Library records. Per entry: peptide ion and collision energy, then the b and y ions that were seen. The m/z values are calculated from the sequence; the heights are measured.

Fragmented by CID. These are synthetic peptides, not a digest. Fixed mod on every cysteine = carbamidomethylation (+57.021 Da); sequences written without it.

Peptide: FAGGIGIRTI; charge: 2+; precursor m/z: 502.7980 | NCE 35
  Masse 219.113 Int. 13.00 b2
  Masse 233.150 Int. 4.00 y2
  Masse 276.134 Int. 4.00 b3
  Masse 333.156 Int. 8.00 b4
  Masse 336.724 Int. 1.00 y6^2
  Masse 389.251 Int. 21.00 y3
  Masse 393.745 Int. 3.00 y8^2
  Masse 429.264 Int. 1.00 y9^2
  Masse 437.251 Int. 10.00 b9^2
  Masse 446.240 Int. 45.00 b5
  Masse 559.356 Int. 100.00 y5
  Masse 616.345 Int. 6.00 b7
  Masse 672.440 Int. 11.00 y6
  Masse 729.462 Int. 6.00 y7
  Masse 772.446 Int. 5.00 b8
  Masse 786.483 Int. 39.99 y8
  Masse 857.520 Int. 3.00 y9
  Masse 873.494 Int. 3.00 b9

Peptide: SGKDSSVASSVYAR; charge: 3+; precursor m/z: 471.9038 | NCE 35
  Masse 175.119 Int. 3.92 y1
  Masse 246.156 Int. 5.88 y2
  Masse 273.156 Int. 1.96 b3
  Masse 298.164 Int. 3.92 y5^2
  Masse 331.161 Int. 5.88 b7^2
  Masse 341.680 Int. 15.69 y6^2
  Masse 366.680 Int. 25.49 b8^2
  Masse 377.198 Int. 11.77 y7^2
  Masse 388.183 Int. 1.96 b4
  Masse 409.219 Int. 100.00 y3
  Masse 410.196 Int. 41.19 b9^2
  Masse 426.732 Int. 3.92 y8^2
  Masse 453.712 Int. 19.60 b10^2
  Masse 503.246 Int. 39.21 b11^2
  Masse 508.288 Int. 35.30 y4
  Masse 562.247 Int. 5.88 b6
  Masse 584.778 Int. 15.69 b12^2
  Masse 595.320 Int. 23.54 y5
  Masse 620.296 Int. 5.88 b13^2
  Masse 661.315 Int. 19.60 b7
  Masse 682.352 Int. 21.57 y6
  Masse 732.352 Int. 13.72 b8
  Masse 753.389 Int. 5.88 y7
  Masse 819.384 Int. 1.96 b9

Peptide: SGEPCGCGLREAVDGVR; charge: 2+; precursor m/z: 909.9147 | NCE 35
  Masse 331.209 Int. 35.01 y3
  Masse 446.236 Int. 3.00 y4
  Masse 545.304 Int. 1.00 y5
  Masse 616.341 Int. 9.00 y6
  Masse 644.825 Int. 2.00 y12^2
  Masse 687.300 Int. 3.00 b13^2
  Masse 744.814 Int. 2.00 b14^2
  Masse 745.384 Int. 6.00 y7
  Masse 773.367 Int. 64.99 y14^2
  Masse 805.260 Int. 2.00 b8
  Masse 822.859 Int. 2.00 b16^2
  Masse 837.888 Int. 5.00 y15^2
  Masse 866.399 Int. 6.00 y16^2
  Masse 901.485 Int. 13.00 y8
  Masse 1071.591 Int. 1.00 y10
  Masse 1074.446 Int. 4.00 b10
  Masse 1203.488 Int. 6.00 b11
  Masse 1274.525 Int. 1.00 b12
  Masse 1373.594 Int. 5.00 b13
  Masse 1488.621 Int. 100.00 b14
  Masse 1644.710 Int. 8.00 b16

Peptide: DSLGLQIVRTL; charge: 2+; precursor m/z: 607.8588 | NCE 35
  Masse 233.150 Int. 18.01 y2
  Masse 316.150 Int. 3.00 b3
  Masse 373.172 Int. 8.00 b4
  Masse 389.251 Int. 100.00 y3
  Masse 421.777 Int. 2.00 y7^2
  Masse 450.287 Int. 2.00 y8^2
  Masse 486.256 Int. 29.00 b5
  Masse 488.319 Int. 60.01 y4
  Masse 491.788 Int. 49.00 b9^2
  Masse 506.829 Int. 21.00 y9^2
  Masse 542.311 Int. 68.99 b10^2
  Masse 550.345 Int. 9.00 y10^2
  Masse 601.403 Int. 24.00 y5
  Masse 614.314 Int. 5.00 b6
  Masse 727.398 Int. 40.99 b7
  Masse 729.462 Int. 54.98 y6
  Masse 826.467 Int. 68.99 b8
  Masse 842.546 Int. 12.00 y7
  Masse 899.567 Int. 25.00 y8
  Masse 982.568 Int. 56.98 b9
  Masse 1012.651 Int. 2.00 y9
  Masse 1083.616 Int. 7.00 b10